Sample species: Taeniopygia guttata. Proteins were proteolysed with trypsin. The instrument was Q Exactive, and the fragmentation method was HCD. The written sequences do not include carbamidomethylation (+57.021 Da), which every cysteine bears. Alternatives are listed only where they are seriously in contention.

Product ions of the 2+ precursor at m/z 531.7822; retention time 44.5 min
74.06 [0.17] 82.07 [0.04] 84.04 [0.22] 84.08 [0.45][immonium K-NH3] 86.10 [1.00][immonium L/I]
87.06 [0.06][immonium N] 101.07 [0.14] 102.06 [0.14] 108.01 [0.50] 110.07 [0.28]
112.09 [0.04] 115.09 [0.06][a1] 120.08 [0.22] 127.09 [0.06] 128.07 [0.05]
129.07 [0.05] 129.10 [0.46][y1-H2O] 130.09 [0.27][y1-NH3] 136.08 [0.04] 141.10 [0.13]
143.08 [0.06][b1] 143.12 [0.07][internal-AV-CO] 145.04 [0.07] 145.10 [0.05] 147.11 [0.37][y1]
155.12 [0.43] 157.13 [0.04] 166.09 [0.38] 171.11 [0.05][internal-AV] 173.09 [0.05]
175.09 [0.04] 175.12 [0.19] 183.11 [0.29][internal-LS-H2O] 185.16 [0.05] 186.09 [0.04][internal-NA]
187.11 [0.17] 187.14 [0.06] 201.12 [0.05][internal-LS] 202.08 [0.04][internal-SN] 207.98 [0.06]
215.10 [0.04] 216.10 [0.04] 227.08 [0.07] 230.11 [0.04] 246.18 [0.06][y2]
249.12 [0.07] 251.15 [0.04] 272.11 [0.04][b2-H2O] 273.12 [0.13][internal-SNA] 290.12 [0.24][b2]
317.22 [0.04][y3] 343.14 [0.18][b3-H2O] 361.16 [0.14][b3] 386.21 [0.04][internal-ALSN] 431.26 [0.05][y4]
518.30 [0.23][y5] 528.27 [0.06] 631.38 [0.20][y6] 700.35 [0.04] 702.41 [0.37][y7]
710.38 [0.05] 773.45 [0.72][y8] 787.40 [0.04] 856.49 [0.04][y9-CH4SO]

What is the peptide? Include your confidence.
(+43.01)-VM(+15.99)AALSNAVK 85%; else other 15%

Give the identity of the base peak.
m/z 86.10 is identified as immonium L/I, representing the immonium ion of leucine or isoleucine.

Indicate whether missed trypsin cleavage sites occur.
None.